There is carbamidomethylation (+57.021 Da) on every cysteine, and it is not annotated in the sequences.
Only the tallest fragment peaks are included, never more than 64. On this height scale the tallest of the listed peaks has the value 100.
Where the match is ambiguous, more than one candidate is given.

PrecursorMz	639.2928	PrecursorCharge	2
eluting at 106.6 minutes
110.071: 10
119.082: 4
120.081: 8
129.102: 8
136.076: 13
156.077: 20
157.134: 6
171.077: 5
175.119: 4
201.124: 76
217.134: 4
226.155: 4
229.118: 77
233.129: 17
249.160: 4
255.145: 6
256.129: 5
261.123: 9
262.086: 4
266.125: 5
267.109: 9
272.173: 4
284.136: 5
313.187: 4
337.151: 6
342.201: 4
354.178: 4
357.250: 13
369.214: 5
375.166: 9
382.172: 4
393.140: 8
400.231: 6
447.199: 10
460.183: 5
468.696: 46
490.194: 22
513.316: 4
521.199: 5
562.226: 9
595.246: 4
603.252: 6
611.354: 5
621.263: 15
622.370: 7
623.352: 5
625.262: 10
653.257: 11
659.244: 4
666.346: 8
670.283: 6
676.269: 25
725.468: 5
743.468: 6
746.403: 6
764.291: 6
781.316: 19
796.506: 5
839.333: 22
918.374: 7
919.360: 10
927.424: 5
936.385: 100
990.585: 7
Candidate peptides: {"DLIPYNDYQH": "99%"}
Elemental formula: C58H80N14O19
Calculated mass: 1276.5724 Da
Precursor error: -1.1 ppm
Share of listed intensity explained: 72%
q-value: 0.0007
Order taken from the database: D1-L2
What each peak is:
y1	156.077
y2	284.136
y3	447.199
y4	562.226
y5	676.269
y6	839.333
y7	936.385
y7++	468.696
b2	229.118
b3	342.201
y2-H2O	266.125
y2-NH3	267.109
y5-NH3	659.244
y7-H2O	918.374
y7-NH3	919.360
y7-NH3++	460.183
a2	201.124
PY-CO internal	233.129
PY internal	261.123
PYN internal	375.166
YND internal	393.140
PYND internal	490.194
NDYQ internal	521.199
PYNDY internal	653.257
PYNDYQ internal	781.316
immonium H	110.071
immonium Y	136.076

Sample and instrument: Sample from Homo sapiens. The sample: material: intervertebral disc; extract: 4M guanidine hydrochloride extract, tryptic peptides; fraction: high pH reversed-phase fraction 2. Digestion was done with trypsin. MS instrument: Orbitrap Fusion Lumos | fragmentation: HCD.